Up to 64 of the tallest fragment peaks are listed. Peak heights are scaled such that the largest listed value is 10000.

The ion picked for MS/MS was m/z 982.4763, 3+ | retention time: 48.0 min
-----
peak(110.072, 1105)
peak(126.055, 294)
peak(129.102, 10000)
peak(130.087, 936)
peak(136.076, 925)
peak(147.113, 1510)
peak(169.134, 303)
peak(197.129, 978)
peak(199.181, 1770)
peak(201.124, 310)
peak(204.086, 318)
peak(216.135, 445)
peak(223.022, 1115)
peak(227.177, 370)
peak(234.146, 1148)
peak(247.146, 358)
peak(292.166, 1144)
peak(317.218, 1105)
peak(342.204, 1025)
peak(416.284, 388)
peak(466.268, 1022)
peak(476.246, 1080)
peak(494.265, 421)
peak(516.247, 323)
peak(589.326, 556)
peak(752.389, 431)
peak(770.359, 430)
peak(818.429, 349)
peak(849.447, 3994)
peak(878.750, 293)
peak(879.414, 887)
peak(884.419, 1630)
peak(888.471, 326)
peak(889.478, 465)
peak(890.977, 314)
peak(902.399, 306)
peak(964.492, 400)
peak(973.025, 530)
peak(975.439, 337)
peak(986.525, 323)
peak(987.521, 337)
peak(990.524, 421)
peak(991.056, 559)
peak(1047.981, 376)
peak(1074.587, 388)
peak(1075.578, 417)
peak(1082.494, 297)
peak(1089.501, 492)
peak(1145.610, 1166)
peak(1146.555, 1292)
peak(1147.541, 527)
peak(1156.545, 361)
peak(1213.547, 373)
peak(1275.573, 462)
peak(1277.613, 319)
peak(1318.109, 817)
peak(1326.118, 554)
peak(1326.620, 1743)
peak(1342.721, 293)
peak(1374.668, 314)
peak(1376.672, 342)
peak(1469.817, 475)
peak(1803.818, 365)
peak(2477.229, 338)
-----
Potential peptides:
1. [Carbamyl]-N[Deamidated]KPGLKYKPVC[Carbamidomethyl]NQVEC[Carbamidomethyl]HPYLNQSK	55%
2. [Carbamyl]-NKPGLKYKPVC[Carbamidomethyl]N[Deamidated]QVEC[Carbamidomethyl]HPYLNQSK	15%
3. [Carbamyl]-NKPGLKYKPVC[Carbamidomethyl]NQ[Deamidated]VEC[Carbamidomethyl]HPYLNQSK	10%
4. [Carbamyl]-NKPGLKYKPVC[Carbamidomethyl]NQVEC[Carbamidomethyl]HPYLNQSK at M+1	5%
Protein: Aldo-keto reductase family 1 member C4 (AKR1C4, P17516)
Neutral mass: 2944.407 Da
Fragment assignments for the first candidate: y1 147.11, y2 234.15, y4 476.25, y5 589.33, y6 752.39, y7 849.45, y9 1146.56, y10 1275.57, y11 1374.67, y1-H2O 129.10, y1-NH3 130.09, y2-H2O 216.14, H immonium 110.07, Y immonium 136.08

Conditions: This one is from Homo sapiens. For these spectra the fragmentation method was HCD.